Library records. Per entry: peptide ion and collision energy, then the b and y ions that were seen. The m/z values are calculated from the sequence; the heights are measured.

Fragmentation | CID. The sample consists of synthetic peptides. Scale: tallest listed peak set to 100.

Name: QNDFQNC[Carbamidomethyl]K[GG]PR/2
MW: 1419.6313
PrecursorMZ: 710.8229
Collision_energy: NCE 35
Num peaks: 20
243.109 3 b2
272.172 100 y2
358.136 5 b3
458.725 5 y6++
505.204 11 b4
514.310 80 y3
532.259 37 y7++
589.772 25 y8++
623.767 2 b9++
633.263 16 b5
646.794 29 y9++
674.340 53 y4
747.306 7 b6
788.383 76 y5
907.336 7 b7
916.442 36 y6
1063.510 16 y7
1149.474 18 b8
1178.537 14 y8
1246.527 1 b9

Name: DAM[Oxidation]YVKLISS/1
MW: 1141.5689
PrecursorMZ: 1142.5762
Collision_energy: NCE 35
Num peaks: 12
334.107 4 b3
497.170 13 b4
547.345 8 y5
596.238 37 b5
646.413 3 y6
724.333 4 b6
809.477 4 y7
837.417 47 b7
950.502 100 b8
956.512 2 y8
1027.549 12 y9
1037.534 33 b9

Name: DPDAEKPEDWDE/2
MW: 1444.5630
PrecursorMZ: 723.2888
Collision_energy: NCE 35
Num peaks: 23
263.087 46 y2
328.114 31 b3
399.151 42 b4
449.167 19 y3
459.696 4 y7++
499.209 8 b9++
524.217 4 y8++
528.194 100 b5
559.735 15 y9++
564.194 15 y4
592.249 54 b10++
617.249 19 y10++
649.762 35 b11++
656.289 54 b6
665.775 8 y11++
693.236 58 y5
790.289 58 y6
882.384 23 b8
918.384 46 y7
997.411 31 b9
1047.427 23 y8
1118.464 8 y9
1183.490 23 b10

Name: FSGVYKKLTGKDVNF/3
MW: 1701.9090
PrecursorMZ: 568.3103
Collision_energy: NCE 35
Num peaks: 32
166.086 6 y1
235.108 10 b2
280.129 3 y2
292.129 4 b3
379.198 5 y3
391.198 5 b4
405.729 3 b7++
447.240 8 y8++
462.271 12 b8++
494.225 7 y4
511.287 6 y9++
512.795 9 b9++
541.306 12 b10++
554.261 32 b5
575.335 1 y10++
605.353 6 b11++
622.320 10 y5
656.867 27 y11++
662.867 5 b12++
679.341 12 y6
682.356 4 b6
706.401 10 y12++
712.401 48 b13++
734.912 90 y13++
769.422 100 b14++
778.428 57 y14++
780.389 19 y7
810.451 8 b7
893.473 5 y8
923.535 3 b8
1021.568 2 y9
1081.604 1 b10

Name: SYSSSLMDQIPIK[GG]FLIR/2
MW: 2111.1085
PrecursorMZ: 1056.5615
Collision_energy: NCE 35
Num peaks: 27
401.287 3 y3
548.355 9 y4
557.361 1 y8++
625.283 2 b6
744.424 1 y11++
756.323 1 b7
790.493 8 y5
800.966 1 y12++
844.482 4 y13++
871.350 3 b8
887.998 4 y14++
903.577 2 y6
931.514 6 y15++
999.409 12 b9
1000.630 100 y7
1013.046 2 y16++
1112.493 11 b10
1113.714 16 y8
1241.773 12 y9
1322.630 1 b12
1356.800 17 y10
1487.840 14 y11
1564.768 4 b13
1600.924 3 y12
1711.836 1 b14
1824.920 1 b15
1938.004 2 b16

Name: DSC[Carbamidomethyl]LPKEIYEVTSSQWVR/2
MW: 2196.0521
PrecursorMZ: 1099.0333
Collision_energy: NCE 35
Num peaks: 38
363.097 7 b3
460.267 7 y3
476.181 4 b4
553.763 1 b9++
573.234 1 b5
588.325 3 y4
618.284 3 b10++
675.357 10 y5
684.351 2 y11++
748.873 5 y12++
761.858 5 b13++
762.389 27 y6
805.374 1 b14++
812.920 15 y13++
830.371 14 b7
861.446 78 y14++
863.437 53 y7
917.989 12 y15++
943.455 10 b8
962.505 42 y8
998.004 11 y16++
1011.977 16 b17++
1041.520 81 y17++
1091.548 18 y9
1106.519 2 b9
1235.561 6 b10
1254.611 84 y10
1334.630 16 b11
1367.695 62 y11
1435.677 7 b12
1496.738 49 y12
1522.709 3 b13
1609.741 3 b14
1624.833 7 y13
1721.886 100 y14
1737.800 3 b15
1834.970 6 y15
1923.879 2 b16

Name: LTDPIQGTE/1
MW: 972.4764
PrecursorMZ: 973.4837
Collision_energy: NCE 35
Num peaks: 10
427.219 2 b4
434.188 27 y4
540.303 14 b5
547.272 2 y5
644.325 100 y6
668.361 74 b6
725.383 36 b7
759.352 37 y7
826.430 99 b8
860.400 2 y8

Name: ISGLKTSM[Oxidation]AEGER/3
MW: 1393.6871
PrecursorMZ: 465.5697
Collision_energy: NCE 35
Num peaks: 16
201.123 9 b2
354.653 1 y6++
361.183 5 y3
371.229 2 b4
417.723 4 b8++
453.242 7 b9++
490.226 3 y4
512.740 5 y9++
517.763 2 b10++
546.274 1 b11++
561.263 6 y5
569.282 3 y10++
597.793 100 y11++
600.372 1 b6
610.795 1 b12++
641.309 86 y12++

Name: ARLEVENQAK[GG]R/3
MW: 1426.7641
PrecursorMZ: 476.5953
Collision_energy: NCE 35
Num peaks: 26
175.119 14 y1
209.132 2 y2++
228.146 3 b2
235.640 1 b4++
244.651 8 y3++
285.174 3 b5++
308.680 8 y4++
349.695 19 b6++
365.701 31 y5++
406.717 28 b7++
417.257 52 y2
430.223 5 y6++
470.272 76 b4
470.746 57 b8++
488.294 100 y3
506.265 15 b9++
569.341 55 b5
600.820 7 y9++
616.353 27 y4
627.333 16 b10++
678.871 3 y10++
698.383 58 b6
730.395 16 y5
812.426 12 b7
940.485 4 b8
1011.522 1 b9

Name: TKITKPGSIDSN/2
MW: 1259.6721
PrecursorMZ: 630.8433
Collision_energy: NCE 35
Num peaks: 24
220.093 3 y2
230.150 40 b2
335.120 2 y3
343.234 39 b3
409.206 2 y8++
444.282 30 b4
448.204 3 y4
463.787 2 b9++
516.272 2 y10++
521.301 35 b10++
564.817 13 b11++
572.377 54 b5
580.320 12 y11++
592.257 2 y6
669.429 1 b6
689.310 100 y7
726.451 2 b7
813.483 7 b8
817.405 23 y8
918.453 68 y9
926.567 11 b9
1031.537 96 y10
1041.594 10 b10
1128.626 1 b11

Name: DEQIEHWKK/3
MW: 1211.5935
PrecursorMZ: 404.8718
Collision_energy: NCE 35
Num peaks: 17
147.113 5 y1
245.077 29 b2
275.208 2 y2
299.677 7 y4++
364.198 15 y5++
373.135 20 b3
376.664 10 b6++
420.740 50 y6++
461.287 9 y3
469.704 4 b7++
484.769 100 y7++
486.219 13 b4
533.751 5 b8++
549.291 15 y8++
598.346 3 y4
615.262 1 b5
727.389 1 y5